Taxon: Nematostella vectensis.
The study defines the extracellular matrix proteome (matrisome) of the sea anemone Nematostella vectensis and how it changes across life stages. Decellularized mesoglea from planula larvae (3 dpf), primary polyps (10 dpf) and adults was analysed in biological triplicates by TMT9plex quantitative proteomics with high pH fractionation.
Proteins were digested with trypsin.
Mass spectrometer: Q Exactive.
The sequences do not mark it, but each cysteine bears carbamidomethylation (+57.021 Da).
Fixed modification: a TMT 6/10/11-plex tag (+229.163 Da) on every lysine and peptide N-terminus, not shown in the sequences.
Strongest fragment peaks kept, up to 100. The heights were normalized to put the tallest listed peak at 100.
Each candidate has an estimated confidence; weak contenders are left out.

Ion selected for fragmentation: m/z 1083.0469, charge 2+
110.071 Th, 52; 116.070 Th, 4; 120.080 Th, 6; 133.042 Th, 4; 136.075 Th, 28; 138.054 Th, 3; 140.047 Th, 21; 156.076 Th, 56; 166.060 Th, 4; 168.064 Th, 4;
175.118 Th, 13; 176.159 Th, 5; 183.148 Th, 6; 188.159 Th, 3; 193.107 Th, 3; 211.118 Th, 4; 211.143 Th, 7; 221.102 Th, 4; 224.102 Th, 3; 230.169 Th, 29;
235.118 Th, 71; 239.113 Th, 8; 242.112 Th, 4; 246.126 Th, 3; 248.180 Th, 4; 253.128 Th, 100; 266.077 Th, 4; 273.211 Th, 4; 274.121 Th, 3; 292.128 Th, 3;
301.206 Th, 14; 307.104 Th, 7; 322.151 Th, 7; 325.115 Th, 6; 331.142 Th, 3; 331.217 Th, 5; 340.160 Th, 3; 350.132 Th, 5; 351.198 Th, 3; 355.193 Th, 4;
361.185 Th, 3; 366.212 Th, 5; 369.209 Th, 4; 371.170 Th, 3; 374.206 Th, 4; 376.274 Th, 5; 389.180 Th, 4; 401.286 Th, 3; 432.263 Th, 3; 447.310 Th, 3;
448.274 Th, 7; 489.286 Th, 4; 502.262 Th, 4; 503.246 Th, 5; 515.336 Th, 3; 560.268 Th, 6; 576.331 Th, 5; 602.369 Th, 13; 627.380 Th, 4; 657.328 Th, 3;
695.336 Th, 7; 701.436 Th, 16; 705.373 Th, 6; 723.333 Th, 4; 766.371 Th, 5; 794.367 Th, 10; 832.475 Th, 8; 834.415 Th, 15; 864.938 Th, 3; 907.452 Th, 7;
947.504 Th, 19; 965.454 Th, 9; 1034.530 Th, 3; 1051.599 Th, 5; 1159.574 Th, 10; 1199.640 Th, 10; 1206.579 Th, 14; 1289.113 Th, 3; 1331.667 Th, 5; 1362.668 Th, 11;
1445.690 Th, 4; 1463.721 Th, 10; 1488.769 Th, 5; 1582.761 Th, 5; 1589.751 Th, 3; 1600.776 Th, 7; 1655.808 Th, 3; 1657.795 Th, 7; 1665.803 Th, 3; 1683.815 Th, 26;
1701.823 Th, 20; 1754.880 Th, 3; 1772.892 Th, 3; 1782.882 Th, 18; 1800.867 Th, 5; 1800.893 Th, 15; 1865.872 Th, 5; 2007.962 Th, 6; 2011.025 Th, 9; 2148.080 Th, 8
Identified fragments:
175.118  y1+
401.286  y3+
627.380  y5+
1199.640  y10+
301.206  b1+
448.274  b2+
576.331  b3+
705.373  b4+
834.415  b5+
965.454  b6+
657.328  y11-NH3++
273.211  a1+
120.080  F immonium
136.075  Y immonium
230.169  tag ion
Top hit: AFQEEMPPNTYPEILR picked at isotope +1 (very low, 35%); else AFQEEMPPN[Deamidated]TYPEILR (very low, 30%)
Precursor neutral mass: 2164.079 Da (M+1 peak)